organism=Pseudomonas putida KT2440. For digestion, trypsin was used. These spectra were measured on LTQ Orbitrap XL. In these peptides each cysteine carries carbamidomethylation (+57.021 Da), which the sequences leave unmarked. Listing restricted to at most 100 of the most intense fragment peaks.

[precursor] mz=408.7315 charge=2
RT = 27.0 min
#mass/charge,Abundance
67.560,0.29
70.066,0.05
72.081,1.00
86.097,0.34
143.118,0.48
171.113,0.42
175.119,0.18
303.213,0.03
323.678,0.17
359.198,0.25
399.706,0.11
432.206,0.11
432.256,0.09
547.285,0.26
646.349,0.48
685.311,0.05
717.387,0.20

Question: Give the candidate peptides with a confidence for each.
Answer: VAVDEKR (confidence 99%)

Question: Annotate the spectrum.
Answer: {"imm. V": 72.08, "a2": 143.12, "b2": 171.11, "y1": 175.12, "y2": 303.21, "y5++": 323.68, "y6++": 359.20, "y3": 432.26, "y4": 547.29, "y5": 646.35, "y6": 717.39}

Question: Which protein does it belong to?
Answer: Ribonucleoside-diphosphate reductase subunit beta (nrdB, Q88NN0), residues 81 to 87.

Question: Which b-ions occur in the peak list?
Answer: b2.

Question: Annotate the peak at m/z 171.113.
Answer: m/z 171.113 corresponds to b2, i.e. the first 2 residues (VA), charge 1+.

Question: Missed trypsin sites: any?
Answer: Yes, 1; the enzyme did not cut after K6.